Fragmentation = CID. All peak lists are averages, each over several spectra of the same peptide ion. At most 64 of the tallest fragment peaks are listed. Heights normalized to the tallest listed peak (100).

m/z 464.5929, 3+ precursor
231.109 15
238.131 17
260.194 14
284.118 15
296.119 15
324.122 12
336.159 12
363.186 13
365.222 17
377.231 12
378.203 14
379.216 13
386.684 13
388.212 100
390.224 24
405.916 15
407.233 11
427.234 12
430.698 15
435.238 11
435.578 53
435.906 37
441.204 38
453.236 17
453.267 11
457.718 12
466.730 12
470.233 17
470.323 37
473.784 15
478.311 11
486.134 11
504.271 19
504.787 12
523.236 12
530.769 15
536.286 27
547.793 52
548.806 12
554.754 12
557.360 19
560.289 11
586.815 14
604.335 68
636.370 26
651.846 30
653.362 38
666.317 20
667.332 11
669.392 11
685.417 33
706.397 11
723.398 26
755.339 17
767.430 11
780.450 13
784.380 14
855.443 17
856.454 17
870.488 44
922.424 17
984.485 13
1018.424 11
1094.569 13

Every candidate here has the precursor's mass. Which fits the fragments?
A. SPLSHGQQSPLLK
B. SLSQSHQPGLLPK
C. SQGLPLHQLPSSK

A; SPLSHGQQSPLLK. Counting the matched b and y ions gives 11 for A, 2 for B and 1 for C.

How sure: 99%
Annotation:
ion	m/z
y2 +LK	260.194
y4 +PL	470.323
y5 +S	557.360
y6 +Q	685.417
y7 2+ +Q	407.233
y8 +G	870.488
y9 2+ +H	504.271
y10 +S	1094.569
y10 2+	547.793
y11 2+ +L	604.335
y12 3+ +P	435.578
b9	922.424
y8-NH3 2+	427.234
internal-QQSP	441.204
y12 3+ isotope	435.906